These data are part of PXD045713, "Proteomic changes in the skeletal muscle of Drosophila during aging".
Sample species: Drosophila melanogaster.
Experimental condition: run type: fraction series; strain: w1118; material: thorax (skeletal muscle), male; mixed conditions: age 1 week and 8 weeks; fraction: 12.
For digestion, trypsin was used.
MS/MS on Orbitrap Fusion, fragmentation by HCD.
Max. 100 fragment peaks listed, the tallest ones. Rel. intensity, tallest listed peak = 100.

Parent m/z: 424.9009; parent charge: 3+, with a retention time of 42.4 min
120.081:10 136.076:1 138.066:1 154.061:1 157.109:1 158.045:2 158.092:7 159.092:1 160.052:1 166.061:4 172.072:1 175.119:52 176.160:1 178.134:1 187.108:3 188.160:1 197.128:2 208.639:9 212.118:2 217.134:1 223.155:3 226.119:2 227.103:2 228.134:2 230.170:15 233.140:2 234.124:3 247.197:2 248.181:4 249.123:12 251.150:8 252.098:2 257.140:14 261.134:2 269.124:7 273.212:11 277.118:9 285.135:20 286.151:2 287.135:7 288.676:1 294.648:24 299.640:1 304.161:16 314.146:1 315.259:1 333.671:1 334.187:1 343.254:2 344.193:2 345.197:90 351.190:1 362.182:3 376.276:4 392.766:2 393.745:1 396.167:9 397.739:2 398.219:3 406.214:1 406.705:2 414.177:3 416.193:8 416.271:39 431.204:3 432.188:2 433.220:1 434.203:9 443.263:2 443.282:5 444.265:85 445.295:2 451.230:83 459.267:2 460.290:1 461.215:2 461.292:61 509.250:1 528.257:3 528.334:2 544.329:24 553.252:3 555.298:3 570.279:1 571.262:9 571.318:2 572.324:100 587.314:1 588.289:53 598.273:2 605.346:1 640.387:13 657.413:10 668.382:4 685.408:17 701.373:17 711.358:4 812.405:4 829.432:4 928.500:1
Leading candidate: (tmt)-DVQLHFER
Est. probability: 0.99
Close rivals: nothing close
PTMs: a TMT 6/10/11-plex tag on the N-terminus | Matched intensity: 79% | Source protein: Transcription initiation factor TFIID subunit 12 (Taf12, P49905) | Observed mass: 1271.681 Da
Fragment annotation: b_3 at 572.324 | b_1 at 345.197 | b_2 at 444.265 | y_3 at 451.230 | y_4 at 588.289 | y_1 at 175.119 | a_2 at 416.271 | a_3 at 544.329 | y_4++ at 294.648 | internal HF at 285.135 | b_4 at 685.408 | y_5 at 701.373 | y_2 at 304.161 | intact tag at 230.170 | internal HF-CO at 257.140 | internal FE-CO at 249.123 | imm F at 120.081 | a_4 at 657.413 | y_3-NH3 at 434.203 | internal FE at 277.118 | internal HFE-H2O at 396.167 | y_4-NH3 at 571.262 | internal LH at 251.150 | y_1-NH3 at 158.092 | y_2-NH3 at 287.135 | b_4-NH3 at 668.382 | y_6-NH3 at 812.405 | y_6 at 829.432 | internal LH-CO at 223.155 | internal LHF at 398.219 | b_3-NH3 at 555.298 | internal HFE at 414.177 | internal VQ at 228.134 | y_3++ at 226.119 | y_2-H2O at 286.151 | y_6-NH3++ at 406.705 | y_1-H2O at 157.109 | y_3-H2O at 433.220 | y_4-H2O at 570.279 | y_5++ at 351.190 | y_6-H2O++ at 406.214 | y_7 at 928.500